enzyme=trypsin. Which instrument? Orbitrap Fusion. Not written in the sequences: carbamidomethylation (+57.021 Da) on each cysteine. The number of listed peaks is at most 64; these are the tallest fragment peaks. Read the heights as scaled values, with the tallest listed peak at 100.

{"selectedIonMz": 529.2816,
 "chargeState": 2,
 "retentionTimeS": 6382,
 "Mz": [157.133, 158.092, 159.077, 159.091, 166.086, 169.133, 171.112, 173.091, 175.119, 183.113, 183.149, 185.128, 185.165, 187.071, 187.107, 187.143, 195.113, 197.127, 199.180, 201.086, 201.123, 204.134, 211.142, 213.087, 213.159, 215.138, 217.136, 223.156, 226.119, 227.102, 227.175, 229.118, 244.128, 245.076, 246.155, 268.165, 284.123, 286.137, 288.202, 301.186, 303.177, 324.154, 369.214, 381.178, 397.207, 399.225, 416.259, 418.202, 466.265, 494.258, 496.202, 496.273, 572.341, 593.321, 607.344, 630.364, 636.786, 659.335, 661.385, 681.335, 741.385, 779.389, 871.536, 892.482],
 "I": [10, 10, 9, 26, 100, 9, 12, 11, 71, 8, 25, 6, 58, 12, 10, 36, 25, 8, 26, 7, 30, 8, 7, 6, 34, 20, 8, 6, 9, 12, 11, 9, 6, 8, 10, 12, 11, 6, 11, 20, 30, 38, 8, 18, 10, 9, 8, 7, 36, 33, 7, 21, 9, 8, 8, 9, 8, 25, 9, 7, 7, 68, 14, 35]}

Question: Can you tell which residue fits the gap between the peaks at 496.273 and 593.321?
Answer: A gap of 97.048 fits proline (P), residue mass 97.053.

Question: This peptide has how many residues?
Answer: Residues: 10.

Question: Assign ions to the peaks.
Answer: y1 +F = 166.086 | y6 = 659.335 | b2 +IV = 213.159 | b4 +AD = 399.225 | b5 +P = 496.273 | b6 +P = 593.321 | b8 +EG = 779.389 | b9 +L = 892.482 | a2 = 185.165 | internal-ADP = 284.123 | internal-VAD = 286.137 | internal-PPE = 324.154 | internal-ADPP = 381.178 | internal-PEGL = 397.207 | internal-PPEGL = 494.258

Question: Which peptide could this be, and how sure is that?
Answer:
#1 IVADPPEGLF	99%

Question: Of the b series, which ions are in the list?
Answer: b2, b4, b5, b6, b8 and b9.